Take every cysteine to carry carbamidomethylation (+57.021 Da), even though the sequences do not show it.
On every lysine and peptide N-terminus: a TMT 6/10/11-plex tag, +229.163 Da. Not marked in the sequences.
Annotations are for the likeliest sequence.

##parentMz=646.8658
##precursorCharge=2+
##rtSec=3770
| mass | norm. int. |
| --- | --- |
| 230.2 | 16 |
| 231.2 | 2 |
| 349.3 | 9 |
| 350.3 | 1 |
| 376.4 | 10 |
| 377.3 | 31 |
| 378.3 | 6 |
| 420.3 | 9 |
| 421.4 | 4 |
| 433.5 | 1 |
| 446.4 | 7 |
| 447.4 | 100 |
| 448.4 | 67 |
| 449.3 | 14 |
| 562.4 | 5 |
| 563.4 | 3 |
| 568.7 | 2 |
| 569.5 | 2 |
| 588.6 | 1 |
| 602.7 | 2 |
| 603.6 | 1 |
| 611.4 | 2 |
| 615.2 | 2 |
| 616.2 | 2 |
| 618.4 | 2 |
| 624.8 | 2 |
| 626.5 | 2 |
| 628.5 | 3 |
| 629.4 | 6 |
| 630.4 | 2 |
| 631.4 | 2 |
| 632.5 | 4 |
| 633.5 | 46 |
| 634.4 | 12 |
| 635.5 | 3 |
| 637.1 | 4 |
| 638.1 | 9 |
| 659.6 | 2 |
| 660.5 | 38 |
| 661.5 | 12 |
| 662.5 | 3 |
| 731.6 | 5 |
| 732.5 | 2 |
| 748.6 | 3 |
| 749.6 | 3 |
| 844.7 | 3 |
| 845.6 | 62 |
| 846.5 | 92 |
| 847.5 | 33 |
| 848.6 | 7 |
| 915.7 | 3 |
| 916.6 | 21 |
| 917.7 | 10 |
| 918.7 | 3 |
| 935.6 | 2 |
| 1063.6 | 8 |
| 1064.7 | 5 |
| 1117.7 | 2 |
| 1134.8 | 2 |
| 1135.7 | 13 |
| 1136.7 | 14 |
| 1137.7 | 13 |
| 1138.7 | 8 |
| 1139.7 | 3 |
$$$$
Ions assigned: a1 at 349.3 | y1 at 376.4 | b1 at 377.3 | b1 13C at 378.3 | a2 at 420.3 | y2 at 447.4 | y3 at 562.4 | a4 at 632.5 | y4 at 633.5 | y4 13C at 634.4 | precursor-H2O 2+ at 638.1 | b4 at 660.5 | b4 13C at 661.5 | y5 at 748.6 | y6 at 845.6 | b6 at 846.5 | b6 13C at 847.5 | y7 at 916.6 | y7 13C at 917.7
Interpretation: FAPDAN(deam)AK
How sure: almost certain, 99%
Molecular formula: C53[13C]8H95N11[15N]2O17
Error: -0.6 ppm
Bond coverage: 7 of 7
Residues whose order the peaks leave open: none

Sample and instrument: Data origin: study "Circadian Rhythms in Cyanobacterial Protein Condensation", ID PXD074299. Organism of origin: Synechococcus elongatus PCC 7942 = FACHB-805. Experimental condition: strain: PCC 7942; time: dawn; extract: insoluble pellet fraction. Proteolysis: trypsin. Data were collected with CID fragmentation on Orbitrap Fusion Lumos. Expect fragment mass errors of up to 0.5 m/z.